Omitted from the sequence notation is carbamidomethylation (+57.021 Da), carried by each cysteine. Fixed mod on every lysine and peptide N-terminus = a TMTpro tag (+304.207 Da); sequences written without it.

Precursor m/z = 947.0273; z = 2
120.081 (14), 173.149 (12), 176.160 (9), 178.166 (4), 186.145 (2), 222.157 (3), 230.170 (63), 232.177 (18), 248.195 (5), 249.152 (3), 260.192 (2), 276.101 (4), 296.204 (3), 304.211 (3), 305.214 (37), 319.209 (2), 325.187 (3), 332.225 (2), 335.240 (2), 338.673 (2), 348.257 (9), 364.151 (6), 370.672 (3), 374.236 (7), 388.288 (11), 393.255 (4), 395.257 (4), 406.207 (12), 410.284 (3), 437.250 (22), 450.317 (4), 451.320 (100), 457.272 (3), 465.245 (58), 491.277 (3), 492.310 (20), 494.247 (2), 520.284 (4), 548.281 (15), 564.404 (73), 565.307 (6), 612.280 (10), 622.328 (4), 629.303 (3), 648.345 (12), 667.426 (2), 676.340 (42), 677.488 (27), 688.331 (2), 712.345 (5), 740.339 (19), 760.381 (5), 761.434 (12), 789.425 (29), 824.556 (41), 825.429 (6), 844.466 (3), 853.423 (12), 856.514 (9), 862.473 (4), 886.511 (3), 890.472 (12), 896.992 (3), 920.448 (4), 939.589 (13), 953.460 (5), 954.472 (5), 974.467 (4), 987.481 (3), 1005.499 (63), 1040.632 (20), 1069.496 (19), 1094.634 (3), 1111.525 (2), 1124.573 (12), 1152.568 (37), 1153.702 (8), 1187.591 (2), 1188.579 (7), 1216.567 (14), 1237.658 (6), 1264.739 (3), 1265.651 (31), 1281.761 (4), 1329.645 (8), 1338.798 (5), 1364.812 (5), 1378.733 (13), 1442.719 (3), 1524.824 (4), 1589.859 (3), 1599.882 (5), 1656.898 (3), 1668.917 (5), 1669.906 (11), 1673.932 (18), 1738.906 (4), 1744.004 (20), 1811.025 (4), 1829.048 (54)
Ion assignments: 120.081 imm. F, 305.214 whole tag, 364.151 internal TDF, 437.250 a1, 451.320 y1, 465.245 b1, 548.281 b2-CH4SO, 564.404 y2, 612.280 b2, 676.340 b3-CH4SO, 677.488 y3, 712.345 a3, 740.339 b3, 789.425 b4-CH4SO, 824.556 y4, 825.429 a4, 853.423 b4, 890.472 b5-CH4SO, 939.589 y5, 954.472 b5, 1005.499 b6-CH4SO, 1040.632 y6, 1069.496 b6, 1152.568 b7-CH4SO, 1216.567 b7, 1264.739 y8-NH3, 1265.651 b8-CH4SO, 1329.645 b8, 1364.812 y9-CH4SO, 1378.733 b9-CH4SO
Putative IDs:
* CM[Oxidation]QLTDFILK | 99%
Mass error: +0.2 ppm; Bonds covered: 9 of 9; From protein: Large ribosomal subunit protein eL14 (RPL14, P50914); Location: 54-63; Taxon: Homo sapiens; Order not fixed by the main ion series: none

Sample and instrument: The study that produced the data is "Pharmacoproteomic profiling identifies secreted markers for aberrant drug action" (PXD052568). The sample material stems from Homo sapiens. Recorded for this sample: strain: HepaRG. Digestion protease: trypsin.